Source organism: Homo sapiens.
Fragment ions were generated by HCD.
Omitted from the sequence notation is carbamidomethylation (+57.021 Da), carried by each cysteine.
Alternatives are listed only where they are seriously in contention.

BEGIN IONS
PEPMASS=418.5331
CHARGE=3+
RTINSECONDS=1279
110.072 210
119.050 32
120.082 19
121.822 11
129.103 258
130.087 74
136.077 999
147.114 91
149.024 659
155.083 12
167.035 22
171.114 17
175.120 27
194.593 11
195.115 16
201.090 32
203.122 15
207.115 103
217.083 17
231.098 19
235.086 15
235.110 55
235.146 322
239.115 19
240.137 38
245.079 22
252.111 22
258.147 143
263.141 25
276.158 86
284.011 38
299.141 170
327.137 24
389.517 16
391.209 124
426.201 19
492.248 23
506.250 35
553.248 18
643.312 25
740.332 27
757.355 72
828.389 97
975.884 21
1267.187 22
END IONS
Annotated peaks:
y1+ 147.114
y2+ 276.158
y4+ 506.250
y5+ 643.312
y6+ 757.355
y7+ 828.389
b2+ 263.141
b3+ 426.201
y1-H2O+ 129.103
y1-NH3+ 130.087
y2-H2O+ 258.147
y3-NH3++ 194.593
y6-NH3+ 740.332
a2+ 235.146
int(YA-CO) 207.115
int(TE) 231.098
int(YA) 235.110
int(HT) 239.115
int(NH) 252.111
int(YY-CO) 299.141
int(YY) 327.137
imm(H) 110.072
imm(Y) 136.077
Ranking:
1. VYYANHTEEK: 99%
Modifications: none
Intensity explained: 71%
Bond coverage: 7 of 9
Protein match: WW domain-containing oxidoreductase (WWOX, Q9NZC7)
Position in protein: 32-41
Protein's organism: Homo sapiens
Observed mass: 1252.577 Da